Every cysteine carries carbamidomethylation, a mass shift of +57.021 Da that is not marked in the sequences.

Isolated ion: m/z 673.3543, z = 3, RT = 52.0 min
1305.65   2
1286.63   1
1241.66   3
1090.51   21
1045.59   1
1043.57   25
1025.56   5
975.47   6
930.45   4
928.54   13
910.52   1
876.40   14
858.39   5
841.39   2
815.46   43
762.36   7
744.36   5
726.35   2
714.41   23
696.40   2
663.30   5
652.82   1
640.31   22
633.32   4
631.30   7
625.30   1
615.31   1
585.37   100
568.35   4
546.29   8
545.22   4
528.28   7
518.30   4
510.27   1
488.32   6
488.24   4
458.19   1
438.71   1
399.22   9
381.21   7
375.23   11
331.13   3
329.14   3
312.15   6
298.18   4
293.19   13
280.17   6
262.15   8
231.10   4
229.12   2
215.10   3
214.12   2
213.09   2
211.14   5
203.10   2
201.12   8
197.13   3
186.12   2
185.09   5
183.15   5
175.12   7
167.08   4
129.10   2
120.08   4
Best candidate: PSLTFSENVDLTEPIISR (confident)
Elemental formula: C89H144N22O31 | Calculated monoisotopic mass: 2017.0368 Da | Error: +2.1 ppm | Explained intensity: 85% | Backbone bonds with an ion: 16 of 17 | Observed mass: 2017.041 Da | Residues whose order the peaks leave open: P1-S2
Fragment assignments: 585.37 y(5); 815.46 y(7); 1043.57 y(9); 714.41 y(6); 1090.51 b(10); 876.40 b(8); 928.54 y(8); 293.19 y(5)^2; 375.23 y(3); 399.22 b(4); 262.15 y(2); 546.29 b(5); 201.12 int SL; 762.36 b(7); 528.28 b(5)-H2O; 381.21 b(4)-H2O; 175.12 y(1); 975.47 b(9); 488.32 y(4); 280.17 b(3)-H2O; 185.09 b(2); 211.14 int PI; 183.15 int PI-CO; 1025.56 y(9)-H2O; 858.39 b(8)-H2O; 744.36 b(7)-H2O; 298.18 b(3); 120.08 Imm-F; 633.32 b(6); 167.08 b(2)-H2O; 518.30 a(5); 568.35 y(5)-NH3; 231.10 int TE; 331.13 int SEN; 329.14 int NVD; 215.10 int VD; 203.10 int TE-CO; 213.09 int TE-H2O; 214.12 int NV; 186.12 int NV-CO; 229.12 int DL; 696.40 y(6)-H2O; 458.19 int ENVD; 1286.63 b(12)-H2O; 615.31 b(6)-H2O

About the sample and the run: Sample species: Homo sapiens. Fragmented using HCD.